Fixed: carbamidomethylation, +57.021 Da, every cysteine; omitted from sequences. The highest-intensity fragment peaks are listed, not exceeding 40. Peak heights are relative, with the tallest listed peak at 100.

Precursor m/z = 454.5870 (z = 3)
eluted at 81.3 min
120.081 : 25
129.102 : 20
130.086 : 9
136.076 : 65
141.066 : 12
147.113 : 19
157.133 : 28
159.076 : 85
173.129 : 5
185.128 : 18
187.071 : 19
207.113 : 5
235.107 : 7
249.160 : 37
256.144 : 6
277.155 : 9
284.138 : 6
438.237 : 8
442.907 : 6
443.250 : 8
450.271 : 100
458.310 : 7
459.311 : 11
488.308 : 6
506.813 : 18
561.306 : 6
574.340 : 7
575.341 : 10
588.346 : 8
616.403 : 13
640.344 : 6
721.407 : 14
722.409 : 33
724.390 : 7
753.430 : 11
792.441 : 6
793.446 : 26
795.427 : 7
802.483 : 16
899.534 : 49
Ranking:
1) DAYLPWKEVLK [99%]
Mods: none; Molecular formula: C66H100N14O17; Mass error: +0.1 ppm; Bonds covered: 7 of 10; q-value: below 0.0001
Interpreted peaks:
y1-18	129.102
y1-17	130.086
imm Y	136.076
y1	147.113
a2	159.076
b2	187.071
internal AY-28	207.113
internal AY	235.107
internal YL-28	249.160
internal PW-28	256.144
internal YL	277.155
internal PW	284.138
y7(2+)	450.271
y4	488.308
y8(2+)	506.813
y9(2+)	588.346
y5	616.403
internal PWKEV	640.344
internal PWKEVL	753.430
y6	802.483
y7	899.534

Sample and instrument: Proteins were proteolysed with trypsin. The mass spectrometer used was Orbitrap Exploris 480, with HCD as the fragmentation method.